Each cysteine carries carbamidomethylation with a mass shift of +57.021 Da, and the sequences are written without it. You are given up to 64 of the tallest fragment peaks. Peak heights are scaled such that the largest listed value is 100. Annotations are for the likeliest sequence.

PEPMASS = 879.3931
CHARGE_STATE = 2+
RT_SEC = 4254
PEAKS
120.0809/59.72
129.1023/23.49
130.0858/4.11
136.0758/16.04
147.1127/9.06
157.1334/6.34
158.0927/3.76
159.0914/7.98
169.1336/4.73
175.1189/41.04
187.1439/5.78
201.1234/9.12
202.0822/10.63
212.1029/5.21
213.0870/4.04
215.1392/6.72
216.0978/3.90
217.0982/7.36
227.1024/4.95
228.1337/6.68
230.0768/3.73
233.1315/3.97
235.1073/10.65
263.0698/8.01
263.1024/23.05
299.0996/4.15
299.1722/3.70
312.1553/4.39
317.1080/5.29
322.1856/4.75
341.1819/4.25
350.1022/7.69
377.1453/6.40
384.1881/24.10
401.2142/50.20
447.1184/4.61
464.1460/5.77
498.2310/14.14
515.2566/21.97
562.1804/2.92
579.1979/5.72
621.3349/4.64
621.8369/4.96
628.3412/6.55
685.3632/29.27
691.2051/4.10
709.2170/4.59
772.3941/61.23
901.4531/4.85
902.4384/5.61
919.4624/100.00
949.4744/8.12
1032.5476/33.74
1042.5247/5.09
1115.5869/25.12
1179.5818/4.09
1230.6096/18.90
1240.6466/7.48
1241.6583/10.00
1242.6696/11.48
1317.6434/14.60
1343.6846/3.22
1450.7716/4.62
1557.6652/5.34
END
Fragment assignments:
ion	m/z
F immonium	120.0809
y1-NH3	158.0927
y1	175.1189
NS internal	202.0822
NP internal	212.1029
PE internal	227.1024
LN internal	228.1337
DN internal	230.0768
a2	235.1073
DM[+15.9949] internal	263.0698
b2	263.1024
DNS-H2O internal	299.0996
DNS internal	317.1080
SDM[+15.9949] internal	350.1022
b3	377.1453
y3-NH3	384.1881
y3	401.2142
NSDM[+15.9949] internal	464.1460
y4-NH3	498.2310
y4	515.2566
b5-NH3	562.1804
y5	628.3412
y6	685.3632
b6-NH3	709.2170
y7	772.3941
y8-H2O	901.4531
y8-NH3	902.4384
y8	919.4624
y9	1032.5476
y10-CH4SO	1115.5869
y10	1179.5818
y11-CH4SO	1230.6096
y12-CH4SO	1317.6434
Assignment: FDNSDM[+15.9949]IFSGLNPER
How sure: secure, 99%
Also possible: none found
Mods: oxidation on M6 | Formula: C75H112N20O27S | Theoretical neutral mass: 1756.7726 Da | Precursor mass error: -0.6 ppm | Share of listed intensity explained: 75% | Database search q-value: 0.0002 | Taxon: Treponema denticola | Precursor neutral mass: 1756.772 Da | Order taken from the database: F1-D2, S4-D5, P13-E14

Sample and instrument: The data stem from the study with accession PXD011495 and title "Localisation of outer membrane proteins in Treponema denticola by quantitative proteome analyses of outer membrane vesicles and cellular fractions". Species of origin: Treponema denticola ATCC 35405. Recorded for this sample: strain: ATCC 35405. Proteins were subjected to digestion with trypsin. Note that the instrument was Q Exactive.